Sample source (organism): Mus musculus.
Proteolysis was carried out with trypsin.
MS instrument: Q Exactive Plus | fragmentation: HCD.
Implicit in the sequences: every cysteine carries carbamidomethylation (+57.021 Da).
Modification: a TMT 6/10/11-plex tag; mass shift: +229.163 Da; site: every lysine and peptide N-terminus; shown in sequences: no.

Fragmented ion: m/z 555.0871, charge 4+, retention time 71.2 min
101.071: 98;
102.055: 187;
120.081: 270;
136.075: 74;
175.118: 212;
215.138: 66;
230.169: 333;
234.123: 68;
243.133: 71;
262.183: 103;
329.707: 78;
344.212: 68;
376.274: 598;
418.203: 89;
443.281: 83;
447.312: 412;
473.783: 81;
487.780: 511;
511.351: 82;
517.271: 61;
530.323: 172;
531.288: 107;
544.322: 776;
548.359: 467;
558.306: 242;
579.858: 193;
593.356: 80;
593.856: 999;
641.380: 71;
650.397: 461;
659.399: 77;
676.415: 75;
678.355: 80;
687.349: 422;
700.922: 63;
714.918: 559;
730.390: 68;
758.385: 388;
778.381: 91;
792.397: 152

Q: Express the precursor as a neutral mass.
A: The expression (m/z − 1.00728) × 4 evaluates to 2216.319 Da.

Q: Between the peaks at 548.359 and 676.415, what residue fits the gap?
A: Gap: 128.056 | Match: glutamine (Q) | Residue mass: 128.059

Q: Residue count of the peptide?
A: It has 13 residues.

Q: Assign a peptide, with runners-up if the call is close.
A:
* EKEELVLELQTAK	secure, 99%

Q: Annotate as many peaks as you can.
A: {"376.274": "y1", "447.312": "y2", "548.359": "y3", "676.415": "y4", "487.780": "b4 2+", "544.322": "b5 2+", "593.856": "b6 2+", "650.397": "b7 2+", "714.918": "b8 2+", "329.707": "y4-H2O 2+", "215.138": "int(EL-CO)", "243.133": "int(EL)", "101.071": "immonium Q", "102.055": "immonium E", "230.169": "tag ion"}

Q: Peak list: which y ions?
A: y1, y2, y3 and y4.

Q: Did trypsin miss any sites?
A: 1 missed: after K2.

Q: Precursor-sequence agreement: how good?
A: Since the calculated m/z is 555.0882, the error works out to -2.0 ppm.

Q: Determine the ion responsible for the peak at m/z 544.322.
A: m/z 544.322, ion b5 2+, the first 5 residues (EKEEL), charge 2+.